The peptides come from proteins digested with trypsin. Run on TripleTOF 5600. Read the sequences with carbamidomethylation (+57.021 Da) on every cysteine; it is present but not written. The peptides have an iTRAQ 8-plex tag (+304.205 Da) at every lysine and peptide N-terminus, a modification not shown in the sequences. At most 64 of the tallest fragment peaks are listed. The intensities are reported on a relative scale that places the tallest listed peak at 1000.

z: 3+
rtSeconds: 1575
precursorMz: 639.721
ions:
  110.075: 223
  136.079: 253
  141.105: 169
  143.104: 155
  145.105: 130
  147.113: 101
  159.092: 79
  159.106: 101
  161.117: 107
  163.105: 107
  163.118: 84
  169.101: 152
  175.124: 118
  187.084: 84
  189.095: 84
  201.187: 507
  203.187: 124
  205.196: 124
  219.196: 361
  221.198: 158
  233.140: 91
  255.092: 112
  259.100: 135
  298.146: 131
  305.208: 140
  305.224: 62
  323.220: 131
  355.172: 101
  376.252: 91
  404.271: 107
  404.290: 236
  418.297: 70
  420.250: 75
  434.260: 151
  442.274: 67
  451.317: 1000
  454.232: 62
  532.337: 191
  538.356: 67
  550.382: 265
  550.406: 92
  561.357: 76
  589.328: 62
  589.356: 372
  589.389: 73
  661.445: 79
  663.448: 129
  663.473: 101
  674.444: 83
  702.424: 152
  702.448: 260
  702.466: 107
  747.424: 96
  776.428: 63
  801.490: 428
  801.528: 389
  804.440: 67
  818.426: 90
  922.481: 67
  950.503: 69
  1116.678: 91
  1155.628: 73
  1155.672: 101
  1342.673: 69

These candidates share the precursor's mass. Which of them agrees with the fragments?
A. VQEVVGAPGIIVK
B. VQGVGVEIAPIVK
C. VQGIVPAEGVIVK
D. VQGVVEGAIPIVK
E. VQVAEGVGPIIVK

C, sequence VQGIVPAEGVIVK.

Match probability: 0.99
Annotated peaks: 451.32 [y1]; 550.38 [y2]; 663.47 [y3]; 1116.68 [y8]; 532.34 [b2]; 589.36 [b3]; 702.45 [b4]; 801.53 [b5]; 1155.67 [b9]; 561.36 [a3]; 674.44 [a4]